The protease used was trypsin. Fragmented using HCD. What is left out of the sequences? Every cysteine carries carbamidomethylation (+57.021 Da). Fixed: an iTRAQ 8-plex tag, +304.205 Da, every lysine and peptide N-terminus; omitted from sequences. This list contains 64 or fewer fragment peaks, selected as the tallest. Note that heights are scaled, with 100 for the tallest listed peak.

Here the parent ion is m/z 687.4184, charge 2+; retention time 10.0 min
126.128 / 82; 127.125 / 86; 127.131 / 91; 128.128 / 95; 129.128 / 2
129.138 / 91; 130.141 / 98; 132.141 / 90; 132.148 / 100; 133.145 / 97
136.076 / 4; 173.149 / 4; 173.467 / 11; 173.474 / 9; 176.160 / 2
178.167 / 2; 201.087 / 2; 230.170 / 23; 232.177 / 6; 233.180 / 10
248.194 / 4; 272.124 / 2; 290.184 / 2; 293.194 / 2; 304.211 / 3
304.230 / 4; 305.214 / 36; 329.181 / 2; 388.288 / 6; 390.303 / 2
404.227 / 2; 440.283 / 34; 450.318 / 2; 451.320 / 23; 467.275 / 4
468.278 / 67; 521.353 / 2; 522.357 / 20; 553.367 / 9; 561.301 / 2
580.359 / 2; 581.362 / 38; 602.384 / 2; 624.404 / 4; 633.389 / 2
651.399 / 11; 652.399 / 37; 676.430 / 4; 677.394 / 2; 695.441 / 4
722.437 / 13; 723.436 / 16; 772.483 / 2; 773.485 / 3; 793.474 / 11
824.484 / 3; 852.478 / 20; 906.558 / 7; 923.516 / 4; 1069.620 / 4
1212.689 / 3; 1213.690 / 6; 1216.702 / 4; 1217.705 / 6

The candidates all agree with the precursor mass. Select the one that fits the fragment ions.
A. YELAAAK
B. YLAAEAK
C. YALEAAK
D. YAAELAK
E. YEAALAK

Result: B, YLAAEAK. b and y ions that find a matching peak: 6 for A, 12 for B, 8 for C, 6 for D and 6 for E.

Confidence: 99%
Identified fragments:
451.320 y1
522.357 y2
651.399 y3
722.437 y4
793.474 y5
906.558 y6
468.278 b1
581.362 b2
652.399 b3
723.436 b4
852.478 b5
923.516 b6
633.389 y3-H2O
440.283 a1
553.367 a2
624.404 a3
695.441 a4
824.484 a5
272.124 internal AAE
136.076 imm Y
305.214 tag ion